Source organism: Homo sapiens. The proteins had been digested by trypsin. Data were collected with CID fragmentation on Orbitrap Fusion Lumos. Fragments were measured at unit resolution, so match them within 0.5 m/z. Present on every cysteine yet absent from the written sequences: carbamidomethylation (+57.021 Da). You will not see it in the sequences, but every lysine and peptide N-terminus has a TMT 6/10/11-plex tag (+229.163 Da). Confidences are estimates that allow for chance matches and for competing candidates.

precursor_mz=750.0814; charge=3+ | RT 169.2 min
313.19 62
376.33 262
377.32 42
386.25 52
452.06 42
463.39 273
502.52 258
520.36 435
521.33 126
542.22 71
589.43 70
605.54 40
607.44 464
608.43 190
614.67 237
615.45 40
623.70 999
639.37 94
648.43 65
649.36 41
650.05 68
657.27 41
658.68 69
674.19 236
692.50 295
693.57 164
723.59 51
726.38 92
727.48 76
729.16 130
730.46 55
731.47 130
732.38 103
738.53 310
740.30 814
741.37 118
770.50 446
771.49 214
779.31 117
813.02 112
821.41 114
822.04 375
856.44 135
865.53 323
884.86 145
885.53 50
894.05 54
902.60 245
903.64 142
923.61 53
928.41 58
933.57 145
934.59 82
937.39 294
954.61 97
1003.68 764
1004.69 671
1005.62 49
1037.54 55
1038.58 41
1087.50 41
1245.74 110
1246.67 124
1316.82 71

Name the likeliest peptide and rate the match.
IFTTPLTPSQYYSGSK
Posterior probability: 99%

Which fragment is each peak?
376.33 y1; 377.32 y1 iso1; 463.39 y2; 502.52 b7 2+ or y3-H2O; 520.36 y3; 521.33 y3 iso1; 589.43 y4-H2O; 607.44 y4; 608.43 y4 iso1; 623.70 y9 2+; 658.68 b10 2+; 674.19 y10 2+; 692.50 b4; 693.57 b4 iso1; 730.46 y11 2+; 740.30 b11 2+; 770.50 y5; 779.31 y12 2+; 902.60 b6; 903.64 b6 iso1; 933.57 y6; 934.59 y6 iso1; 937.39 b15 2+; 1003.68 b7; 1245.74 y9

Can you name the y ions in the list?
y1, y2, y3, y4, y5, y6, y9, y10, y11 and y12.

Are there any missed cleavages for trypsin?
There are none.

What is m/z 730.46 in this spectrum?
The ion observed at m/z 730.46 is y11 2+. It represents the last 11 residues (LTPSQYYSGSK), charge 2+.